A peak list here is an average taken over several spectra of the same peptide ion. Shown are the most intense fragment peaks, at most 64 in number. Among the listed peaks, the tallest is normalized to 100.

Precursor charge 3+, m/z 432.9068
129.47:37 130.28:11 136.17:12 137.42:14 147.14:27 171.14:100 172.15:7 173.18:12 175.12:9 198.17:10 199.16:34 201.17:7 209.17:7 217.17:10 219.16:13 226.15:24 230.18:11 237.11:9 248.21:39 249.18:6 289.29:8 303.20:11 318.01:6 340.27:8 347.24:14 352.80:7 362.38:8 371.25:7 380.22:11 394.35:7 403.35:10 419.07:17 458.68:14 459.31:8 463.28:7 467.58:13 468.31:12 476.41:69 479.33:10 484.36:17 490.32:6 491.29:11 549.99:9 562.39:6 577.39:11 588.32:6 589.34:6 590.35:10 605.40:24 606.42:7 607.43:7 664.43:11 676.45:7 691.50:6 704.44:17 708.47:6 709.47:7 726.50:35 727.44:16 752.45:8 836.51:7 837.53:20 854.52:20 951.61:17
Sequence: VVFPQNQHVTK [almost certain]
Mods: none | Cleavages seen: 8 of 10 | Stretches of unproven order: N6-Q7
Peak annotations:
| m/z | ion |
|---|---|
| 147.14 | y1 |
| 248.21 | y2 |
| 347.24 | y3 |
| 484.36 | y4 |
| 726.50 | y6 |
| 854.52 | y7 |
| 951.61 | y8 |
| 476.41 | y8++ |
| 549.99 | y9++ |
| 199.16 | b2 |
| 230.18 | y2-H2O |
| 708.47 | y6-H2O |
| 709.47 | y6-NH3 |
| 836.51 | y7-H2O |
| 837.53 | y7-NH3 |
| 590.35 | y10-H2O++ |
| 171.14 | a2 |
| 727.44 | y6 iso1 |

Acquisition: Sample origin: Zea mays. Spectra were acquired by HCD fragmentation. Fragment tolerance: 0.5 m/z.